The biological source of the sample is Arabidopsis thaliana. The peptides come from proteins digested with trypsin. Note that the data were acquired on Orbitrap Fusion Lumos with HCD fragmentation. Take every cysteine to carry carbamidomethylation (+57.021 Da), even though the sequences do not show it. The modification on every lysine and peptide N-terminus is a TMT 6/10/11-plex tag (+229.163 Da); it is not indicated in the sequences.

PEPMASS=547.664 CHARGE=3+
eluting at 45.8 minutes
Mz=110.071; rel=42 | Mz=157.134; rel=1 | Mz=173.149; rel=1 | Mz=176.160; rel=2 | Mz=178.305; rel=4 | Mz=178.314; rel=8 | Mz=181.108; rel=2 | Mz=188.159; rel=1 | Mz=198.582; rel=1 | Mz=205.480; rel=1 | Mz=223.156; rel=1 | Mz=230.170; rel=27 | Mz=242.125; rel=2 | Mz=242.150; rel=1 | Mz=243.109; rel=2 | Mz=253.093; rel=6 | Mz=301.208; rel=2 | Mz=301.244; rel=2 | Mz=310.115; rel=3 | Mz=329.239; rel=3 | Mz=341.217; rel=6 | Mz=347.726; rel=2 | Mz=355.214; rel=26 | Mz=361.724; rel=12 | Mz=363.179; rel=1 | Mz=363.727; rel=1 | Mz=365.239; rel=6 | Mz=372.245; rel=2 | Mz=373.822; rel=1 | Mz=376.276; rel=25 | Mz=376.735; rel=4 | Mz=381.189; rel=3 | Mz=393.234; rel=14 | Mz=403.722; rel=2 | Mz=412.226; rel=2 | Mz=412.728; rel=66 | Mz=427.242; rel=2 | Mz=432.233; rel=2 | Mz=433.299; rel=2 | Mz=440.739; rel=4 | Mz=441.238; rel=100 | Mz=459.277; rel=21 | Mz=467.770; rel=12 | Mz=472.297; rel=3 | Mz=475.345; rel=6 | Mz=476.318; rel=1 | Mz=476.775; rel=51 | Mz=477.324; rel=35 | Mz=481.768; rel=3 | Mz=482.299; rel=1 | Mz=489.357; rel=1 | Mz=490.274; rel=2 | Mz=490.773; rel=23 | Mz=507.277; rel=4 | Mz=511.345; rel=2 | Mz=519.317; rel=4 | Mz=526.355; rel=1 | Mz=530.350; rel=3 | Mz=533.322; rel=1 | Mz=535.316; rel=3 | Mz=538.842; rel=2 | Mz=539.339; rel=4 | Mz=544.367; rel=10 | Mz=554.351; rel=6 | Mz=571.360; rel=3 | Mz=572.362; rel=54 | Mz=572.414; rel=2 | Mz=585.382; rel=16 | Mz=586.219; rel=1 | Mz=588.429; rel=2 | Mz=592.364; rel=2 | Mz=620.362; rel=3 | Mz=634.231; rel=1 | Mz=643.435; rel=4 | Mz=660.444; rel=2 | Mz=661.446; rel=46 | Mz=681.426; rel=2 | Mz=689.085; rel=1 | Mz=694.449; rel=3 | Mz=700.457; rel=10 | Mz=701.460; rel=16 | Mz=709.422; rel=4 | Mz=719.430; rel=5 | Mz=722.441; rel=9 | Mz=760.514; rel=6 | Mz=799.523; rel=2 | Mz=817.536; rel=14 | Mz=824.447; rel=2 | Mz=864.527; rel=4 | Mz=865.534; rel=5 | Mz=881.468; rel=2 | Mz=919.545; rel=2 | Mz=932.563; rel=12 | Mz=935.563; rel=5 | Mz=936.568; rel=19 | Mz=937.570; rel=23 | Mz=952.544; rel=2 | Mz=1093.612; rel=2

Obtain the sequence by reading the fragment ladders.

The precursor at m/z 547.664, charge 3+, has a neutral mass of 1639.970 Da.

With water plus a proton (19.018) as the starting point, the y ladder from the C-terminus reads:
y1 376.276: +357.258 = K(+229.16)
y2 477.324: +101.048 = T
y4 661.446: +184.122 = perhaps A + L/I (order unknown)
y5 760.514: +99.068 = V
y6 817.536: +57.022 = G
y7 932.563: +115.027 = D
Last y -> MH+ (whole peptide): 708.41 = a gap, not read here

b series, N-terminal residue first, counted from a proton (1.007):
b1 301.208: +300.201 = A with the terminal +229.16
b2 372.245: +71.037 = A
b3 459.277: +87.032 = S
b4 572.362: +113.085 = L/I
b5 709.422: +137.060 = H
b6 824.447: +115.025 = D
b7 881.468: +57.021 = G

These singly charged ions give only part of the sequence: AASLHDGV[184.122]TK. Any L could be I.

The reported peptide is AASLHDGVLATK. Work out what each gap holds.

Gap 184.122 -> LA (184.121)
The peptide's calculated mass is 1639.966 Da.

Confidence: 99%
Ions assigned: H immonium at 110.07 | whole tag at 230.17 | internal HD at 253.09 | b1 at 301.21 | internal HDG at 310.12 | internal GVLA at 341.22 | b5^2 at 355.21 | b2 at 372.25 | y1 at 376.28 | b6-H2O^2 at 403.72 | b6^2 at 412.73 | b7-H2O^2 at 432.23 | b7^2 at 441.24 | b3 at 459.28 | y2 at 477.32 | b8-H2O^2 at 481.77 | b8^2 at 490.77 | y3-H2O at 530.35 | y8^2 at 535.32 | a4 at 544.37 | b4-H2O at 554.35 | b4 at 572.36 | y4-H2O at 643.44 | y4 at 661.45 | a5 at 681.43 | b5 at 709.42 | y5 at 760.51 | y6-H2O at 799.52 | y6 at 817.54 | b6 at 824.45 | b7 at 881.47 | y7 at 932.56